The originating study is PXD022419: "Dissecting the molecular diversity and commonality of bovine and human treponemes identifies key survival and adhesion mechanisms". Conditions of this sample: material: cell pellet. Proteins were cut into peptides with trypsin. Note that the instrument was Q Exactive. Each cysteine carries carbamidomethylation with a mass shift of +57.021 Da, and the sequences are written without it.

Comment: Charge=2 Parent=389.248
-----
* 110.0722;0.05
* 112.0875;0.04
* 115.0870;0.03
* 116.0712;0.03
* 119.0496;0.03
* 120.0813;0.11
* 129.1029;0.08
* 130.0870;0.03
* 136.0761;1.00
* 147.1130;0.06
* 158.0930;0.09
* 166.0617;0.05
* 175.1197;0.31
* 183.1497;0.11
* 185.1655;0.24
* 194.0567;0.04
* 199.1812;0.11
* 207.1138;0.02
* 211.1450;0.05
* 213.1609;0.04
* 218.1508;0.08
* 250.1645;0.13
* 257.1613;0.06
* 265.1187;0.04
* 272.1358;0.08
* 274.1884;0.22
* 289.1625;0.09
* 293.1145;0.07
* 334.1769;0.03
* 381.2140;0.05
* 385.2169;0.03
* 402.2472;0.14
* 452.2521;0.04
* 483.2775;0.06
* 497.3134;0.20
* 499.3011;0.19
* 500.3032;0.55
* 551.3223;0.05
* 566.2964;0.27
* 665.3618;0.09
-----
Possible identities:
  IIVAYAK | 99%
Modifications: none
Intensity explained: 31%
Backbone bonds with an ion: 5 of 6
Protein: Formate--tetrahydrofolate ligase (fhs, A0A0B7GWW1)
Residues: 224-230
Interpreted peaks: 129.1029 [y1-H2O+] | 130.0870 [y1-NH3+] | 136.0761 [imm. Y] | 147.1130 [y1+] | 199.1812 [a2+] | 218.1508 [y2+] | 334.1769 [internal-VAY] | 381.2140 [y3+] | 452.2521 [y4+] | 551.3223 [y5+]